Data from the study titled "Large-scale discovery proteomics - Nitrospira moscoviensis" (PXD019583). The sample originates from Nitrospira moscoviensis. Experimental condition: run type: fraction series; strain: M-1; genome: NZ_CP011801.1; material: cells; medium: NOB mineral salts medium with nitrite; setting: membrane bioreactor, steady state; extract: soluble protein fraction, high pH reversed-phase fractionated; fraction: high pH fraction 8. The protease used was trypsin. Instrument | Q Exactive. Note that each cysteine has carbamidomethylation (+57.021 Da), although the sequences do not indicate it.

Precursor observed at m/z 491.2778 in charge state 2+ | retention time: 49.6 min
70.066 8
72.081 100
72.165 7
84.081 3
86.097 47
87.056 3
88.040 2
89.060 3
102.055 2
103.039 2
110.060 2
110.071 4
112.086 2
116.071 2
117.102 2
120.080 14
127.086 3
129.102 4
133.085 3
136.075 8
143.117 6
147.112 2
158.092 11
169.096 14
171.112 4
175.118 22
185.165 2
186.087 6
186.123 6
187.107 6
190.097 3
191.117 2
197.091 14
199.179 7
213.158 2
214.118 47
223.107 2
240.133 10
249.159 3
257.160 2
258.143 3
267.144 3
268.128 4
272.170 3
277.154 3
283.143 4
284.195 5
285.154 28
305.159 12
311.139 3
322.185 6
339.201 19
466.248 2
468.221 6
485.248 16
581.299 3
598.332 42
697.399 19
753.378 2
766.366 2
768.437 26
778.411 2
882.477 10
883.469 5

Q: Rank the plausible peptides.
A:
- VNAVIYFR | 0.99

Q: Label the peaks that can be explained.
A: {"72.081": "immonium V", "86.097": "immonium L/I", "87.056": "immonium N", "112.086": "immonium R-NH3", "120.080": "immonium F", "136.075": "immonium Y", "143.117": "internal-AV-CO", "158.092": "y1-NH3", "171.112": "internal-AV", "175.118": "y1", "185.165": "internal-VI-CO", "186.087": "internal-NA", "186.123": "a2", "197.091": "b2-NH3", "213.158": "internal-VI", "214.118": "b2", "249.159": "internal-IY-CO", "257.160": "a3", "267.144": "b3-H2O", "268.128": "b3-NH3", "277.154": "internal-IY", "283.143": "internal-YF-CO", "284.195": "internal-AVI", "285.154": "b3", "305.159": "y2-NH3", "311.139": "internal-YF", "322.185": "y2", "468.221": "y3-NH3", "485.248": "y3", "598.332": "y4", "697.399": "y5", "768.437": "y6", "882.477": "y7"}